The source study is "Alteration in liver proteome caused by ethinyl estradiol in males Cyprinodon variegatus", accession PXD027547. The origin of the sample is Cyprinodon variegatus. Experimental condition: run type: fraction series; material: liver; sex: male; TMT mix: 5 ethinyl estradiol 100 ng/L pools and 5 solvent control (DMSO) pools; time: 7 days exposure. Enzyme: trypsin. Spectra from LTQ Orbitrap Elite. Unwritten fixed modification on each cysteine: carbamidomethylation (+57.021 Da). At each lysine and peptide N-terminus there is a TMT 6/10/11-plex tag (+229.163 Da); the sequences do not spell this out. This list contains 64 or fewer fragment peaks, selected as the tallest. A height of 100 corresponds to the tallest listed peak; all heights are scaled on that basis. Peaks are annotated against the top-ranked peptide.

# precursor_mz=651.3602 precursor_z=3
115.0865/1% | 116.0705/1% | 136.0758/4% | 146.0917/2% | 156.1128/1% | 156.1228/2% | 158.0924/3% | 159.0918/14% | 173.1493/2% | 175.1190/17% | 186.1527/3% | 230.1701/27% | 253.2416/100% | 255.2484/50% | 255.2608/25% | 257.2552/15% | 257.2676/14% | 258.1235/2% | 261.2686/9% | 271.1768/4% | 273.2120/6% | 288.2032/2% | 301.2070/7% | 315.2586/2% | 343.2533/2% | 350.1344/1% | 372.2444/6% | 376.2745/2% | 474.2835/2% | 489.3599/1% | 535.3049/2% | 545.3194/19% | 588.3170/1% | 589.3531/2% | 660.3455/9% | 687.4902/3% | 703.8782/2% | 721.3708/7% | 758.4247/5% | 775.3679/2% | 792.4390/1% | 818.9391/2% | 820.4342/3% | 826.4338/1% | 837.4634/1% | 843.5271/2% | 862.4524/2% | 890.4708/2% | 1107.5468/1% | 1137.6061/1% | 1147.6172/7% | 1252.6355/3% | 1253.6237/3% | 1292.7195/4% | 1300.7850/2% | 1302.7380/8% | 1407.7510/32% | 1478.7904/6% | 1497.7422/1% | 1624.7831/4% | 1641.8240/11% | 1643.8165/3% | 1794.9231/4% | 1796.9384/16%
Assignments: b9 1407.7510; cleaved tag 230.1701; y4 545.3194; y1 175.1190; imm W 159.0918; y5 660.3455; y9 1302.7380; b1 301.2070; b5 721.3708; b10 1478.7904; a1 273.2120; b2 372.2444; b8 1292.7195; y2-NH3 271.1768; imm Y 136.0758; b6 820.4342; y1-NH3 158.0924; y2 288.2032; b3 535.3049; y6 775.3679; b7^2+ 589.3531; y3 474.2835; y12^2+ 826.4338; int. AYD 350.1344; int. KDD 588.3170
Possible peptides:
* AAYDAVKDDAWLR (secure)
Modified residues: only the fixed ones | Mass error: +1.0 ppm | Explained intensity: 38% | Bonds covered: 12 of 12 | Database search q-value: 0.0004 | Observed mass: 1951.059 Da | Stretches of unproven order: none